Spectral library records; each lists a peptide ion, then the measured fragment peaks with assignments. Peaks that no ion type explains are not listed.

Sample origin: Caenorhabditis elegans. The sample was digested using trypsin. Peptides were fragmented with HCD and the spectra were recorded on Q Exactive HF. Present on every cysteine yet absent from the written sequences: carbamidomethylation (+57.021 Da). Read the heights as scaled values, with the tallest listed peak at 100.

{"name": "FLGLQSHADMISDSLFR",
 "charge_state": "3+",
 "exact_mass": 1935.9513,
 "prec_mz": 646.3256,
 "data": {"175.119": [14.3, "y1"], "233.165": [100.0, "a2"], "261.160": [14.2, "b2"], "299.171": [6.1, "internal GLQ"], "318.182": [6.9, "b3"], "522.301": [27.1, "y4"], "637.330": [7.2, "y5"], "689.826": [18.2, "y12^2+"], "724.365": [30.2, "y6"], "745.343": [7.8, "y13-NH3^2+"], "837.446": [8.2, "y7"], "838.907": [47.5, "y15^2+"], "895.449": [12.6, "y16^2+"], "968.474": [13.7, "y8"], "1083.517": [20.5, "y9"], "1100.513": [6.5, "b10"], "1154.546": [29.2, "y10"], "1291.607": [7.6, "y11"]}}
How sure: 99%